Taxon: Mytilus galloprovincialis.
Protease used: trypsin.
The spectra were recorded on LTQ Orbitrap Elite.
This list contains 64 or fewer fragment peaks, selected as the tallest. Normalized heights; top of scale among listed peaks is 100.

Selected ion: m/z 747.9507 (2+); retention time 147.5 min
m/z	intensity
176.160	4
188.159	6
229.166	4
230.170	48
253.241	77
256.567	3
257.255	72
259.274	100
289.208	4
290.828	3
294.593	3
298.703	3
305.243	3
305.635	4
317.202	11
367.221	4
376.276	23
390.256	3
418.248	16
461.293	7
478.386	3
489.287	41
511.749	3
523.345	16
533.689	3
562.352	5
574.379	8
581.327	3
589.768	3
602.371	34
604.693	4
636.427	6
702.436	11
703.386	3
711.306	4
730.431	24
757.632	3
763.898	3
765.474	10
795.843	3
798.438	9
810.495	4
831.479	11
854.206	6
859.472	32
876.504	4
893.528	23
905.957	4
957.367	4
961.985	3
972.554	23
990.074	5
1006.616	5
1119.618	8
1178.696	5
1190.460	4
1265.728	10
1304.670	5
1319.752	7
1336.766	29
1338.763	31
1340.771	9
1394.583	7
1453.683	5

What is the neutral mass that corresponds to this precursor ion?
(m/z − 1.00728) × 2 = 1493.887 Da.

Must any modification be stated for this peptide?
Yes, a TMT 6/10/11-plex tag on the N-terminus and a TMT 6/10/11-plex tag on K9.

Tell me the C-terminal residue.
It is lysine (K).

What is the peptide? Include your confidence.
[+229.1629]-SLNVSEIFK[+229.1629]
P(correct): 98%

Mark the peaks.
230.17 -> whole tag, 289.21 -> a1+, 317.20 -> b1+, 376.28 -> y1+, 523.35 -> y2+, 636.43 -> y3+, 702.44 -> a5+, 730.43 -> b5+, 765.47 -> y4+, 831.48 -> a6+, 859.47 -> b6+, 972.55 -> b7+, 1119.62 -> b8+, 1178.70 -> y8+